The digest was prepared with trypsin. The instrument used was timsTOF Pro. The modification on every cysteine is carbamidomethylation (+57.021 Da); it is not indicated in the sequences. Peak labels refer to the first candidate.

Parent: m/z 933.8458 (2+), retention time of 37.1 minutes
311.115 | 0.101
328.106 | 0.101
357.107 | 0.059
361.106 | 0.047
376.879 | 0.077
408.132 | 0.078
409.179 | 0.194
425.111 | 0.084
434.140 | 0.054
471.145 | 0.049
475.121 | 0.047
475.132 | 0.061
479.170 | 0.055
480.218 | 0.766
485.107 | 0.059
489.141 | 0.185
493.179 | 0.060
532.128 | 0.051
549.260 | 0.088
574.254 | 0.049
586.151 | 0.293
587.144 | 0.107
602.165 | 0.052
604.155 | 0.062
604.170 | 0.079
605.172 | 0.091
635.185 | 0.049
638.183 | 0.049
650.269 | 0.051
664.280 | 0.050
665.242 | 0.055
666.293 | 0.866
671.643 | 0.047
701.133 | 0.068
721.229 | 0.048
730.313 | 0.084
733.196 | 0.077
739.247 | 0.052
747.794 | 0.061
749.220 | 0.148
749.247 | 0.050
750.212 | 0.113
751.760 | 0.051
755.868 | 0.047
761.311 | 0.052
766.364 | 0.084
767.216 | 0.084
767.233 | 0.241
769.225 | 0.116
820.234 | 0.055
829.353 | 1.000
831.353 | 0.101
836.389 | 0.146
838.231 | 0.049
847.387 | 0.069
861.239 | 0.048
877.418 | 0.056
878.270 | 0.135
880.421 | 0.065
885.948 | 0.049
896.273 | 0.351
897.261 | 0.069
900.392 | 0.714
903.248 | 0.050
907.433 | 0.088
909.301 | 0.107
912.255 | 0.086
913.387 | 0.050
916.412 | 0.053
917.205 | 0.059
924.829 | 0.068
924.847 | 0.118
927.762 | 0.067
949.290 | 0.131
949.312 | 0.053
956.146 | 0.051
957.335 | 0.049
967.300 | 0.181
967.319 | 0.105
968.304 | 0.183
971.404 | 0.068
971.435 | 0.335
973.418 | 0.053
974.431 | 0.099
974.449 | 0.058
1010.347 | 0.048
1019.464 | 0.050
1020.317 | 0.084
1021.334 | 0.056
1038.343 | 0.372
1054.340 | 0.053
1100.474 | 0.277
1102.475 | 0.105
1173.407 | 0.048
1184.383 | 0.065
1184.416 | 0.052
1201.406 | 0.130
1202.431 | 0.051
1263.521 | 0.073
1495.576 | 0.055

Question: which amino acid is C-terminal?
R = arginine.

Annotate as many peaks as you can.
409.18: y3, 480.22: y4, 666.29: y5, 829.35: y6, 900.39: y7, 971.44: y8, 1100.47: y9, 1263.52: y10, 489.14: b4, 604.17: b5, 767.23: b6, 896.27: b7, 967.32: b8, 1038.34: b9, 1201.41: b10, 907.43: y8-CH4SO, 586.15: b5-H2O, 749.22: b6-H2O, 878.27: b7-H2O, 949.31: b8-H2O, 1020.32: b9-H2O, 1010.35: a9, 1173.41: a10, 924.85: precursor-H2O++, 479.17: internal DYEA

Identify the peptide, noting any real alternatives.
{"EDEDDYEAAYWASM(ox)R": "99%"}

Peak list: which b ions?
b4, b5, b6, b7, b8, b9 and b10.